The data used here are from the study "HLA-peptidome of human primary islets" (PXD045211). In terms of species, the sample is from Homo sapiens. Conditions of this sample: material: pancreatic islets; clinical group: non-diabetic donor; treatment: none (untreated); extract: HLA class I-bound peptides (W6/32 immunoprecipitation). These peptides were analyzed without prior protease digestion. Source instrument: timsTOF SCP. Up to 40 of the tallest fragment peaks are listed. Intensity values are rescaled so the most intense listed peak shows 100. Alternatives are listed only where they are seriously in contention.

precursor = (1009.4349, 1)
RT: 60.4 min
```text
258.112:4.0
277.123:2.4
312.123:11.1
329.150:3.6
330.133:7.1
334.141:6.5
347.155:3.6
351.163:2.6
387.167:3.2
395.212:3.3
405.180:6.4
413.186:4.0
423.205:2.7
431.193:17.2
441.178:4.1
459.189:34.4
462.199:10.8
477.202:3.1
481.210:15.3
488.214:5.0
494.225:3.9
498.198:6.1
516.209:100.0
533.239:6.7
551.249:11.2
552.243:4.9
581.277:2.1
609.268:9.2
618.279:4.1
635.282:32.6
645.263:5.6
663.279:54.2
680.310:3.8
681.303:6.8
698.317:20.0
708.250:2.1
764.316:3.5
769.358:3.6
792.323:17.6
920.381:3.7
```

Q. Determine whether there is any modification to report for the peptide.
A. Yes. Present: cyclisation to pyroglutamate on the N-terminus.

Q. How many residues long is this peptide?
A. Peptide length = 9 residues.

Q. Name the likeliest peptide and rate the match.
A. [Gln->pyro-Glu]-QEAFGFEQA
Reliability: confident
Alternatives: none

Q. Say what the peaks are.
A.
b5 516.21
b6 663.28
b4 459.19
a6 635.28
y6 698.32
b7 792.32
a4 431.19
int. FGFE 481.21
y5 551.25
b3 312.12
int. GFEQ 462.20
y5-18 533.24
int. GFE 334.14
int. FEQ 405.18
b5-18 498.20
b6-18 645.26
a5 488.21
y5 M+1 552.24
b4-18 441.18
int. EQ 258.11
y4 494.23
y6-18 680.31
b8 920.38
y3-18 329.15
y3 347.16
y7 769.36
int. FEQ-18 387.17
y4-17 477.20
int. AFGF 423.21
int. FE 277.12

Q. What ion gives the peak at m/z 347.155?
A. That's y3 at m/z 347.155, in other words the last 3 residues (EQA), charge 1+.

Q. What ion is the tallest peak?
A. The ion b5 accounts for m/z 516.209: the first 5 residues (QEAFG), charge 1+.